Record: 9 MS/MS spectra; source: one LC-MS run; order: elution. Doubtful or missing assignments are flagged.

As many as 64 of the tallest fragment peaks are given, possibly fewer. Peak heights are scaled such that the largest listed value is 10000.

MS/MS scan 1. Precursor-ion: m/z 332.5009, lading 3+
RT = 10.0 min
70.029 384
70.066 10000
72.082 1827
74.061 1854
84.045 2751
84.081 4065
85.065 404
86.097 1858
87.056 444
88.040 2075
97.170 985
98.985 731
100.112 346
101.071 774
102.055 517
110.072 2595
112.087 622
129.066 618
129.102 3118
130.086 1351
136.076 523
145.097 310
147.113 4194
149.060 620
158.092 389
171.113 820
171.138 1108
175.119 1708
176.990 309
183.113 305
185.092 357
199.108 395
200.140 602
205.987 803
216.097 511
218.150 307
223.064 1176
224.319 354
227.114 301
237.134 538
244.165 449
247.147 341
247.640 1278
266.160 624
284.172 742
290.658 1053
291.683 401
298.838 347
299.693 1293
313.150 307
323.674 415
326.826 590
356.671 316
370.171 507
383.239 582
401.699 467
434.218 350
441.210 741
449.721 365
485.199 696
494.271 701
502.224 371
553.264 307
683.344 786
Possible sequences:
- PTNGDQVHK 0.99
Mods: none
Mass error: -2.3 ppm
Matched intensity: 68%
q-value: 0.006
Protein match: V-type proton ATPase subunit a (Vha100-1, Q9XZ10)
Fragment assignments:
- 70.066: imm P
- 147.113: y1
- 84.081: imm K-NH3
- 129.102: y1-H2O
- 84.045: imm Q-NH3
- 110.072: imm H
- 88.040: imm D
- 74.061: y1(2+)
- 72.082: imm V
- 130.086: y1-NH3
- 247.640: y4-NH3(2+)
- 171.113: a2
- 683.344: y6
- 101.071: imm Q
- 284.172: y2
- 441.210: y8-NH3(2+)
- 494.271: y4-NH3
- 485.199: b5
- 266.160: y2-H2O
- 326.826: prec-NH3(3+)
- 383.239: y3
- 237.134: VH internal
- 216.097: TN internal
- 370.171: b4
- 87.056: imm N
- 199.108: b2
- 449.721: y8(2+)
- 313.150: b3

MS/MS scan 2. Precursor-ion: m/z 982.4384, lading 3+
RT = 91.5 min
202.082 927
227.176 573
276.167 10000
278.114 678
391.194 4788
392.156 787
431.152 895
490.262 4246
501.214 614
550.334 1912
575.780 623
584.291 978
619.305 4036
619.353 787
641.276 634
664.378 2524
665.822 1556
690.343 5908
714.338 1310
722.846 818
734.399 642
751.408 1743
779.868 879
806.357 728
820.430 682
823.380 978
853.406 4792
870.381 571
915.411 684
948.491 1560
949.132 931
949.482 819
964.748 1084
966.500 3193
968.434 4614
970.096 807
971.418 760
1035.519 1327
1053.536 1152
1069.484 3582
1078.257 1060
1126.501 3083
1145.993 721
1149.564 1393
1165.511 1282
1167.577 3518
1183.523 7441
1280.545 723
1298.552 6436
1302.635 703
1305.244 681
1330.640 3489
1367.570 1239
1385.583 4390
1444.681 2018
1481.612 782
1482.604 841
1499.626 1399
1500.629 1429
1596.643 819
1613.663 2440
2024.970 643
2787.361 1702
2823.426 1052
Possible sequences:
- LLSHVNSSQSNYNNSDGGTDYAEVDTR as its M+2 isotope 0.99
Mods: none
Matched intensity: 88%
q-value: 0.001
Protein match: Roundabout 1 (robo1, O44924)
Fragment assignments:
- 276.167: y2
- 1183.523: y11
- 1298.552: y12
- 690.343: y6
- 853.406: y7
- 391.194: y3
- 968.434: y8
- 1385.583: y13
- 490.262: y4
- 619.305: y5
- 1069.484: y9
- 1167.577: b11
- 1330.640: b12
- 966.500: b9
- 1126.501: y10
- 664.378: b6
- 1613.663: y15
- 1444.681: b13
- 550.334: b5
- 751.408: b7
- 948.491: b9-H2O
- 665.822: b12(2+)
- 1500.629: y14 M+1
- 1499.626: y14
- 1149.564: b11-H2O
- 1035.519: b10-H2O
- 714.338: b13-NH3(2+)
- 1165.511: y11-H2O
- 1367.570: y13-H2O
- 1053.536: b10
- 584.291: b11(2+)
- 823.380: b15(2+)
- 202.082: NS internal
- 431.152: NNSD internal
- 779.868: b14(2+)
- 1482.604: y14-NH3
- 949.482: b9-NH3
- 1596.643: y15-NH3
- 722.846: b13(2+)
- 392.156: NYN internal
- 1481.612: y14-H2O
- 1280.545: y12-H2O
- 820.430: b8-H2O
- 278.114: NY internal
- 575.780: b11-NH3(2+)
- 227.176: b2

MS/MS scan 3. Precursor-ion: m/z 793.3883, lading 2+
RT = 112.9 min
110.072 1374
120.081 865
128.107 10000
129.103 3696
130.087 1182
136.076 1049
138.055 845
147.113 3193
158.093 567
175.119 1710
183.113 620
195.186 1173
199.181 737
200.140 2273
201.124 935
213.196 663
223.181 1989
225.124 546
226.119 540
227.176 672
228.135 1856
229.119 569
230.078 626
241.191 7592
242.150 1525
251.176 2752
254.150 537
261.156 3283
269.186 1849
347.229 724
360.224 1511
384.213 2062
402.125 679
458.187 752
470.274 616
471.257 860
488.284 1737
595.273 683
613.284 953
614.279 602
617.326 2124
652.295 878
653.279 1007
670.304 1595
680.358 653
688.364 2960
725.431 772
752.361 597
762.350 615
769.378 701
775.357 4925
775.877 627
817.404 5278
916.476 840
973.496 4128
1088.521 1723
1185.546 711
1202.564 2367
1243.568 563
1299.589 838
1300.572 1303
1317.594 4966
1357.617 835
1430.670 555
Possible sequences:
- [Acetyl]-LLDNDGVEAEQVNK 0.65
Fragment assignments:
- 128.107: a1
- 241.191: a2
- 817.404: y7
- 1317.594: y12
- 973.496: y9
- 129.103: y1-H2O
- 261.156: y2
- 147.113: y1
- 688.364: y6
- 251.176: b2-H2O
- 1202.564: y11
- 200.140: QV-CO internal
- 617.326: y5
- 384.213: b3
- 228.135: QV internal
- 269.186: b2
- 488.284: y4
- 1088.521: y10
- 670.304: b6
- 360.224: y3
- 1300.572: y12-NH3
- 130.087: y1-NH3
- 653.279: b6-NH3
- 613.284: b5
- 201.124: LD-CO internal
- 652.295: b6-H2O
- 471.257: y4-NH3
- 916.476: y8
- 1299.589: y12-H2O
- 458.187: LDND internal
- 1185.546: y11-NH3
- 769.378: b7
- 595.273: b5-H2O
- 402.125: DNDG internal
- 230.078: DN internal
- 470.274: y4-H2O
- 229.119: LD internal
- 1430.670: y13

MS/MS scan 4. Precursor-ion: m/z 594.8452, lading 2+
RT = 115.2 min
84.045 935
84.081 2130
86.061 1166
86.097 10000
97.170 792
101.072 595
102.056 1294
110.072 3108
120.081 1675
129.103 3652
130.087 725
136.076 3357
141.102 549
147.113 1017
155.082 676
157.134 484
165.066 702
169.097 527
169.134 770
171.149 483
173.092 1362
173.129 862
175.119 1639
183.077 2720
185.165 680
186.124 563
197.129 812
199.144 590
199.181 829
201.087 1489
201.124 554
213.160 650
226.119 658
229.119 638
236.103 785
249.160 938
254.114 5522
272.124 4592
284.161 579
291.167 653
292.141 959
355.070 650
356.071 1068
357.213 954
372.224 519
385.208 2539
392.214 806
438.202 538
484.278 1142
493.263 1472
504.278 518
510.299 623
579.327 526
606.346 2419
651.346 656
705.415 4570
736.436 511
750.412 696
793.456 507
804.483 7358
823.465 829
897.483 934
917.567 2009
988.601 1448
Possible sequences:
- [Acetyl]-ASAIVVITTSGK 0.85
Mods: acetylation on the N-terminus
Mass error: -0.3 ppm
Matched intensity: 65%
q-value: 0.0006
Protein match: Pyruvate kinase (Pyk, O62619)
Fragment assignments:
- 86.097: imm L/I
- 804.483: y8
- 254.114: b3-H2O
- 272.124: b3
- 705.415: y7
- 129.103: y1-H2O
- 183.077: b2-H2O
- 385.208: b4
- 606.346: y6
- 84.081: imm K-NH3
- 917.567: y9
- 201.087: b2
- 493.263: y5
- 988.601: y10
- 173.092: a2
- 86.061: a1
- 484.278: b5
- 147.113: y1
- 357.213: a4
- 392.214: y4
- 130.087: y1-NH3
- 185.165: IV-CO internal
- 291.167: y3
- 213.160: IV internal
- 199.144: VV internal
- 186.124: y2-H2O
- 171.149: VV-CO internal

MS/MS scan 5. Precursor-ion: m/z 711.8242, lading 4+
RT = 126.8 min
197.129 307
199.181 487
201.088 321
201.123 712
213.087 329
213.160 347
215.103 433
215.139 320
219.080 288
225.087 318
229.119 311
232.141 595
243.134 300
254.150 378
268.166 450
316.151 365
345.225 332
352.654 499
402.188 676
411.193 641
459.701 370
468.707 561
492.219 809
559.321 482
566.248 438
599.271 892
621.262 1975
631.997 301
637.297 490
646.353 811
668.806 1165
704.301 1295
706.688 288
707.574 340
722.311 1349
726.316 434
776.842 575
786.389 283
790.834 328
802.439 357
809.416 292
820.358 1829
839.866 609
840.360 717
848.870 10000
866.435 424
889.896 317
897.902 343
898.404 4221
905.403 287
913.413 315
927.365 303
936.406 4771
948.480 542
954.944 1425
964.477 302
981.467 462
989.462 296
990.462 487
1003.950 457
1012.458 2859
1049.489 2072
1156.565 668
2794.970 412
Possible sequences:
- [Delta:H(2)C(2)]-HGDGVETVDLVGSTDNRHYEEFEGR 0.60
Fragment assignments:
- 848.870: y14(2+)
- 936.406: b9
- 898.404: y15(2+)
- 1012.458: y17(2+)
- 1049.489: b10
- 621.262: b6
- 820.358: y13(2+)
- 954.944: y16(2+)
- 722.311: b7
- 704.301: b7-H2O
- 668.806: y10(2+)
- 599.271: y15(3+)
- 492.219: b5
- 840.360: y14-NH3(2+)
- 201.123: TV internal
- 402.188: b8-H2O(2+)
- 411.193: b8(2+)
- 839.866: y14-H2O(2+)
- 232.141: y2
- 776.842: y12(2+)
- 468.707: b9(2+)
- 352.654: b7-H2O(2+)
- 637.297: y5
- 1003.950: y17-NH3(2+)
- 566.248: y14(3+)
- 726.316: y11(2+)
- 215.103: VD internal
- 459.701: b9-H2O(2+)
- 316.151: TVD internal
- 213.160: LV internal
- 707.574: prec-NH3(4+)
- 889.896: y15-NH3(2+)
- 229.119: VE internal

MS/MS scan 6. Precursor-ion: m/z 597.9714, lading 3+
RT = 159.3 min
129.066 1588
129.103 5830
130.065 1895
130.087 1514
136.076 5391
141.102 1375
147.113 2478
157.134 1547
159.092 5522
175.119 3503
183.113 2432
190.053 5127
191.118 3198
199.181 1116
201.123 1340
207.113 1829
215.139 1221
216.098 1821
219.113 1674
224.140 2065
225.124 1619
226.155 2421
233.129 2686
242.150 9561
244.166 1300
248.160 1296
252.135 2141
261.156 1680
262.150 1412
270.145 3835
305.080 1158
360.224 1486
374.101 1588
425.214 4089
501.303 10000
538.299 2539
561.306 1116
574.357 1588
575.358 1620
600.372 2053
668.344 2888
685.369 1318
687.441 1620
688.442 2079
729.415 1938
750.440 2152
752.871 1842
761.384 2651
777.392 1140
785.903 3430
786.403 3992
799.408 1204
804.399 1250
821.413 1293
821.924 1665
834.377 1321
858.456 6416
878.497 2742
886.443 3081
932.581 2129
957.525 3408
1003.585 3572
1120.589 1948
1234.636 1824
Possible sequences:
- FAIDRNSVSNFIYSR as its M+3 isotope 0.85
Mods: none
Matched intensity: 25%
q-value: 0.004
Protein match: Regulator of nonsense transcripts 1 homolog (Upf1, Q9VYS3)
Fragment assignments:
- 136.076: imm Y
- 425.214: y3
- 786.403: y13(2+) M+1
- 175.119: y1
- 785.903: y13(2+)
- 191.118: a2
- 886.443: y7
- 668.344: y5-NH3
- 538.299: y4
- 219.113: b2
- 262.150: y2
- 685.369: y5
- 821.413: y14(2+)
- 804.399: b7
- 799.408: y6
- 777.392: y13-NH3(2+)

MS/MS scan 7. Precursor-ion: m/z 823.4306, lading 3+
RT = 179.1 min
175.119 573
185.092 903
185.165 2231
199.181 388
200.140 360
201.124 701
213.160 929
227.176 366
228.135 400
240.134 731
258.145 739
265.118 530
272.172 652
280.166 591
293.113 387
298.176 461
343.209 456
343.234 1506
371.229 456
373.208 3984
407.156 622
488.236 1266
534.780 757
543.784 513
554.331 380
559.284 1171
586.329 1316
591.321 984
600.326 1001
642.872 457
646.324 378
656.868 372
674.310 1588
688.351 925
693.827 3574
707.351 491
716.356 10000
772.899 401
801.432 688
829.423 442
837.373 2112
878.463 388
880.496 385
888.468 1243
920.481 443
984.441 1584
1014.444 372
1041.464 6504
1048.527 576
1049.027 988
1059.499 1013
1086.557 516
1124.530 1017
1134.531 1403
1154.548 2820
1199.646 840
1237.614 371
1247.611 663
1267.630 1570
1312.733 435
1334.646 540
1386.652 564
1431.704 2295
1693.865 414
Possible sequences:
- LSGIGAM[Oxidation]KPNTIILGFYDSEAPR as its M+2 isotope 0.99
Mods: oxidation on M7
Matched intensity: 45%
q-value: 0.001
Protein match: Solute carrier family 12 member 9 (Dmel\CG10413, Q9VJ75)
Fragment assignments:
- 1041.464: y9
- 1154.548: y10
- 837.373: y7
- 674.310: y6
- 984.441: y8
- 1267.630: y11
- 343.234: a4
- 888.468: b17-NH3(2+)
- 559.284: y5
- 600.326: b12(2+)
- 1049.027: y19(2+) M+1
- 591.321: b12-H2O(2+)
- 1199.646: b12
- 534.780: b11-H2O(2+)
- 258.145: b3
- 240.134: b3-H2O
- 201.124: b2
- 801.432: prec-CH4SO(3+)
- 272.172: y2
- 1048.527: y19(2+)
- 175.119: y1
- 1086.557: b11
- 543.784: b11(2+)
- 371.229: b4
- 343.209: y3
- 1312.733: b13
- 228.135: GIG internal
- 646.324: b7
- 656.868: b13(2+)

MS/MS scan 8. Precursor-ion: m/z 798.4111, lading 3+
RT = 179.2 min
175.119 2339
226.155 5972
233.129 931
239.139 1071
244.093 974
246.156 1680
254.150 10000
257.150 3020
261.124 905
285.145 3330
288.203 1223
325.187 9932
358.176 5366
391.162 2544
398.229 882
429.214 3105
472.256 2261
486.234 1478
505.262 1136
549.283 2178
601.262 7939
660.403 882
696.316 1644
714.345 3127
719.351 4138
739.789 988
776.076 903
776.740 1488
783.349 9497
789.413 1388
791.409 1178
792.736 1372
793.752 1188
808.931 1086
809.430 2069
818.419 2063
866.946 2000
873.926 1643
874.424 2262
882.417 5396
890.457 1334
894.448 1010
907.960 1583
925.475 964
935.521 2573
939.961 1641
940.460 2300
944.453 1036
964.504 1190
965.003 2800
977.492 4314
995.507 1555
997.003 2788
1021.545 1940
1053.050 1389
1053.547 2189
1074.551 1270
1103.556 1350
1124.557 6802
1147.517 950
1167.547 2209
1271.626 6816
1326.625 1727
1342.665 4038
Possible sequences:
- M[Oxidation]PNALTLDLEQQKLYWADAR as its M+1 isotope 0.30
Fragment assignments:
- 175.119: y1
- 818.419: y13(2+)
- 246.156: y2
- 776.740: prec-CH4SO(3+)
- 1074.551: y18(2+)
- 894.448: y7
- 925.475: y15(2+)

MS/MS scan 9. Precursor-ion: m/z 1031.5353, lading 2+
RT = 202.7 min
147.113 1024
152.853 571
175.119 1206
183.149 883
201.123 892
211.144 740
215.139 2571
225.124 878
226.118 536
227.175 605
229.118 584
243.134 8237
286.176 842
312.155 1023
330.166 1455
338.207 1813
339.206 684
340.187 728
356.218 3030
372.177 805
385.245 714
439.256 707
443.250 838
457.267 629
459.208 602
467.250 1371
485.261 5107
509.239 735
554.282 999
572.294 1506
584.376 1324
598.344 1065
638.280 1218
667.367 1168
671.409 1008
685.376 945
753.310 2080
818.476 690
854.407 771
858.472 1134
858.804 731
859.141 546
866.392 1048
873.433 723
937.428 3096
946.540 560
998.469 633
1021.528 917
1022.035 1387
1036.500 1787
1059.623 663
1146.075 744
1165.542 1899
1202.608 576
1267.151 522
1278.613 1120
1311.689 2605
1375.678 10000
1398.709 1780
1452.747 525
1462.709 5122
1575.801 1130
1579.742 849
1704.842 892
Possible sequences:
- EIIELSPIEVAIDEM[Oxidation]QSK as its M+2 isotope 0.99
Mods: oxidation on M15
Matched intensity: 76%
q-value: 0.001
Protein match: Zizimin, isoform K (Ziz, M9PCG3)
Fragment assignments:
- 1375.678: y12
- 243.134: b2
- 1462.709: y13
- 485.261: b4
- 937.428: y8
- 356.218: b3
- 215.139: a2
- 753.310: y6
- 1165.542: y10
- 338.207: b3-H2O
- 1036.500: y9
- 1398.709: y13-CH4SO
- 330.166: ELS internal
- 1022.035: prec-H2O(2+) M+1
- 467.250: b4-H2O
- 638.280: y5
- 667.367: b6-H2O
- 1575.801: y14
- 1278.613: y11
- 598.344: b5
- 866.392: y7
- 147.113: y1
- 312.155: ELS-H2O internal
- 685.376: b6
- 1021.528: prec-H2O(2+)
- 201.123: LS internal
- 1704.842: y15
- 183.149: PI-CO internal
- 225.124: b2-H2O
- 443.250: IELS internal
- 211.144: PI internal
- 509.239: y4
- 340.187: PIE internal
- 873.433: y8-CH4SO
- 439.256: PIEV internal
- 457.267: a4
- 227.175: II internal
- 229.118: EV internal

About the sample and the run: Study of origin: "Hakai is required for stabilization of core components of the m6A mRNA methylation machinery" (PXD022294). Species sampled: Drosophila melanogaster. Sample details: strain: S2R+; material: cells; genotype: control knockdown (lacZ dsRNA). Proteins were digested with trypsin. Fragmentation was carried out by HCD, with Q Exactive Plus as the instrument.